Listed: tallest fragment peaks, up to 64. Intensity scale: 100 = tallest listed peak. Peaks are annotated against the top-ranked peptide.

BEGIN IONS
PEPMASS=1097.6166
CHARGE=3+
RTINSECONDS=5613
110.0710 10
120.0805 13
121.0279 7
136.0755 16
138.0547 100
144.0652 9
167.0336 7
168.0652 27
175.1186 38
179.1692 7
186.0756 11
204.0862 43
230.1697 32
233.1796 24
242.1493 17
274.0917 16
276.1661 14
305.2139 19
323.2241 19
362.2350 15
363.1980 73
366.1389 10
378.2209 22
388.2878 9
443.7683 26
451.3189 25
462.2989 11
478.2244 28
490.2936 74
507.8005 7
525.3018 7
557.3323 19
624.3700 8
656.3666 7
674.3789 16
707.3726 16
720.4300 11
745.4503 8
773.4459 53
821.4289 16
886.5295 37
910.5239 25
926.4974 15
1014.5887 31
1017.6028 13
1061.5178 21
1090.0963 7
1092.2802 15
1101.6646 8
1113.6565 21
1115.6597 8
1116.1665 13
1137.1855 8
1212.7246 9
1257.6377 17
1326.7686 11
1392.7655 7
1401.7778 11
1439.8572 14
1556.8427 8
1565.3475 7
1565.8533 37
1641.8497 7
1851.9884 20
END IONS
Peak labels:
- y1, 175.12
- y2, 276.17
- y3, 363.20
- y4, 478.22
- y5, 910.52
- y6, 1061.52
- y8, 1257.64
- y9²⁺, 707.37
- y11, 1641.85
- y11²⁺, 821.43
- y13, 1851.99
- y13²⁺, 926.50
- b1, 362.24
- b2, 490.29
- b4, 674.38
- b5, 773.45
- b6, 886.53
- b7, 1014.59
- b8, 1113.66
- b9, 1212.72
- b10, 1326.77
- b11, 1439.86
- b16²⁺, 1017.60
- b18²⁺, 1115.66
- y22-NH3²⁺, 1392.77
- b4-H2O, 656.37
- a2, 462.30
- a5, 745.45
- int. LQ, 242.15
- int. PSVLQ, 525.30
- int. PSVLQV, 624.37
- tag ion, 305.21
- b18²⁺ isotope, 1116.17
Putative IDs:
#1 (+304.21)-GQPSVLQVVNLPIVERPVC(+47.98)K(+304.21)DSTR | probable
Modifications: a TMTpro tag on the N-terminus, trioxidation on C19 and a TMTpro tag on K20; Formula: C130[13C]14H246N36[15N]4O44S; Calculated monoisotopic mass: 3289.8313 Da; Precursor mass error: -1.0 ppm; Explained intensity: 55%; Protein's organism: Homo sapiens; Neutral mass: 3289.828 Da; Stretches of unproven order: P3-S4, P12-I13, V14-E15, P17-V18

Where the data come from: The origin of the sample is Homo sapiens. Digestion of the proteins employed trypsin. For these measurements the instrument was Orbitrap Exploris 480 and fragmentation was done by HCD.